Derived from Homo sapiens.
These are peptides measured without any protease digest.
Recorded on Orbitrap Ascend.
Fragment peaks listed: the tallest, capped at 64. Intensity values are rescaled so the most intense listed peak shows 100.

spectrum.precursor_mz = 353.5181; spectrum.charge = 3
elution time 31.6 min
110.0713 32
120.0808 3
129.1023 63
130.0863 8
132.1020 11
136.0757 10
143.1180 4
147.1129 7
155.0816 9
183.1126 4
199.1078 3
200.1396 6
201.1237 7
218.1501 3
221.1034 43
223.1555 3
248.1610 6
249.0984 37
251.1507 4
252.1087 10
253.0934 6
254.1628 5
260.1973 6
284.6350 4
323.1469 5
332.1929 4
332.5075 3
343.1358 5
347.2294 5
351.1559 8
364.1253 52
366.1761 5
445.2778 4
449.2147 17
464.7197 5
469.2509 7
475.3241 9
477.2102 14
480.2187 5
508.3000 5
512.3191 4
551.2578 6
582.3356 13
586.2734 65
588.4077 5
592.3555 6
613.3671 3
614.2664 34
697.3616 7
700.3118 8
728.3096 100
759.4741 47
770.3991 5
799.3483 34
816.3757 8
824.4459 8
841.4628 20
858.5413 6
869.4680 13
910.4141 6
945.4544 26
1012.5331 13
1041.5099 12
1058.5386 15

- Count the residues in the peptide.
  Length: 9 residues.

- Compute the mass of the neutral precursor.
  Multiplying (m/z − 1.00728) by 3 gives a neutral mass of 1057.532 Da.

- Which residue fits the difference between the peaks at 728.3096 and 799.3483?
  Peak-to-peak difference 71.0387; matches alanine (A), residue mass 71.0371.

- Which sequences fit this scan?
  (pyro)-QHDIHNAKL, very high

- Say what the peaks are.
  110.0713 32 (imm(H))
120.0808 3 (?)
129.1023 63 (?)
130.0863 8 (?)
132.1020 11 (y1)
136.0757 10 (?)
143.1180 4 (?)
147.1129 7 (?)
155.0816 9 (?)
183.1126 4 (?)
199.1078 3 (?)
200.1396 6 (internal AK)
201.1237 7 (?)
218.1501 3 (?)
221.1034 43 (a2)
223.1555 3 (internal IH-CO)
248.1610 6 (?)
249.0984 37 (b2)
251.1507 4 (internal IH)
252.1087 10 (internal HN)
253.0934 6 (internal HD)
254.1628 5 (?)
260.1973 6 (y2)
284.6350 4 (?)
323.1469 5 (internal HNA)
332.1929 4 (?)
332.5075 3 (?)
343.1358 5 (?)
347.2294 5 (?)
351.1559 8 (?)
364.1253 52 (b3)
366.1761 5 (internal HDI)
445.2778 4 (y4)
449.2147 17 (a4)
464.7197 5 (?)
469.2509 7 (?)
475.3241 9 (?)
477.2102 14 (b4)
480.2187 5 (internal DIHN)
508.3000 5 (?)
512.3191 4 (?)
551.2578 6 (?)
582.3356 13 (y5)
586.2734 65 (a5)
588.4077 5 (?)
592.3555 6 (?)
613.3671 3 (?)
614.2664 34 (b5)
697.3616 7 (?)
700.3118 8 (a6)
728.3096 100 (b6)
759.4741 47 (?)
770.3991 5 (?)
799.3483 34 (b7)
816.3757 8 (?)
824.4459 8 (?)
841.4628 20 (?)
858.5413 6 (?)
869.4680 13 (?)
910.4141 6 (b8-NH3)
945.4544 26 (?)
1012.5331 13 (?)
1041.5099 12 (?)
1058.5386 15 (p)

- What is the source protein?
  Gamma-taxilin (TXLNG, Q9NUQ3), residues 257 to 265.

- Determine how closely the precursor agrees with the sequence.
  A theoretical m/z of 353.5174 puts the error at +1.9 ppm.